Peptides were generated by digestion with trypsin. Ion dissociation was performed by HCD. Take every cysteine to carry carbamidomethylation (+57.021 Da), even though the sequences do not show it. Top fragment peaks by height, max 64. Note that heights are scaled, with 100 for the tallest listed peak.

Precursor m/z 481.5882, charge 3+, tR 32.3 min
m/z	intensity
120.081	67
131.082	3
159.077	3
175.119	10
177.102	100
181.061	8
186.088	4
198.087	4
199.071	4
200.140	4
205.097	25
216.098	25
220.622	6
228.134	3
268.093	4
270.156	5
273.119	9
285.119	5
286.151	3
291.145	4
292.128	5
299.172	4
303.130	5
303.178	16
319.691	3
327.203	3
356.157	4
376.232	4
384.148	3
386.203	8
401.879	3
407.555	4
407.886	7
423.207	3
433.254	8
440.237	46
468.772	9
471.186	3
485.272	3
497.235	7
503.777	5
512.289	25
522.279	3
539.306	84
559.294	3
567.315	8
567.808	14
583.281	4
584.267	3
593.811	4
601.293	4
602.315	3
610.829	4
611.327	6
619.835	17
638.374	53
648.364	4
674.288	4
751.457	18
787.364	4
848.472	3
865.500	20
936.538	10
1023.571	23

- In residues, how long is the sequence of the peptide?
  It contains 13 residues.

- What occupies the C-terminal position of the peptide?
  Arginine, i.e. R.

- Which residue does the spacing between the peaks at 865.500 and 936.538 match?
  The difference is 71.038, which corresponds to alanine (A), residue mass 71.037.

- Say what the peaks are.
  F immonium at 120.08 | internal SA-CO at 131.08 | internal SA at 159.08 | y1 at 175.12 | a2 at 177.10 | internal AN at 186.09 | internal SQ-H2O at 198.09 | internal NL-CO at 200.14 | b2 at 205.10 | internal SQ at 216.10 | y3^2 at 220.62 | internal NL at 228.13 | y4^2 at 270.16 | internal SAN at 273.12 | internal SQS-H2O at 285.12 | y2-NH3 at 286.15 | b3 at 292.13 | internal ANL at 299.17 | internal SQS at 303.13 | y2 at 303.18 | y5^2 at 319.69 | internal NLV at 327.20 | y6^2 at 376.23 | internal SANL at 386.20 | y3-NH3 at 423.21 | y7^2 at 433.25 | y3 at 440.24 | y8^2 at 468.77 | y9-NH3^2 at 503.78 | y9^2 at 512.29 | y4-NH3 at 522.28 | y4 at 539.31 | y10-H2O^2 at 567.32 | y10-NH3^2 at 567.81 | y11-H2O^2 at 610.83 | y11-NH3^2 at 611.33 | y11^2 at 619.84 | y5 at 638.37 | b7-H2O at 674.29 | y6 at 751.46 | y7-NH3 at 848.47 | y7 at 865.50 | y8 at 936.54 | y9 at 1023.57

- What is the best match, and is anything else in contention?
  GFSQSANLVVHQR
Probability: 0.99

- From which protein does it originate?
  Zinc finger protein 35 (ZNF35, P13682), residues 230 to 242.

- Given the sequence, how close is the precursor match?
  The calculated value is m/z 481.5881, and the resulting error is +0.1 ppm.